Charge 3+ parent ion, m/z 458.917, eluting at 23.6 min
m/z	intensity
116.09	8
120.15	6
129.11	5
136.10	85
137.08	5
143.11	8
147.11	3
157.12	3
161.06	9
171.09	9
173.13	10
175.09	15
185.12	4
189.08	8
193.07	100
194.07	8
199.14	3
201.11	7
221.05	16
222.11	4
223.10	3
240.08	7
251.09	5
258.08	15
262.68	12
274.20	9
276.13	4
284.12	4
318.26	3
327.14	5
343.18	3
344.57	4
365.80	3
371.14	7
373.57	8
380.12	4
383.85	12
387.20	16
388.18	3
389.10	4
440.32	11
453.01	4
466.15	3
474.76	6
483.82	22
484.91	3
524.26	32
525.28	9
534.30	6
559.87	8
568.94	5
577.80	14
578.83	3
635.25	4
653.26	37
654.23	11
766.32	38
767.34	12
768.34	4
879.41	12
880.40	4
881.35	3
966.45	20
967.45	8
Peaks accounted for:
  136.10 immonium Y
  157.12 y1-H2O
  175.09 y1
  193.07 a2
  221.05 b2
  262.68 y4++
  274.20 y2
  327.14 y5++
  383.85 y6++
  387.20 y3
  388.18 y3 iso1
  440.32 y7++
  483.82 y8++
  524.26 y4
  525.28 y4 iso1
  534.30 y9++
  577.80 y10++
  635.25 y5-H2O
  653.26 y5
  654.23 y5 iso1
  766.32 y6
  767.34 y6 iso1
  879.41 y7
  880.40 y7 iso1
  966.45 y8
  967.45 y8 iso1
Leading candidate: GYSTSLLEHLVR 99%
Mods: none | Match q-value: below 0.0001 | Protein's organism: Drosophila melanogaster | Neutral mass: 1373.729 Da

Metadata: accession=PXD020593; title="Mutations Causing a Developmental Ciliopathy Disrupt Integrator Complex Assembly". The study covers Drosophila melanogaster and Homo sapiens. The digest was prepared with trypsin. For these measurements the instrument was Orbitrap Fusion. MS2 resolution: low (0.5 m/z tolerance).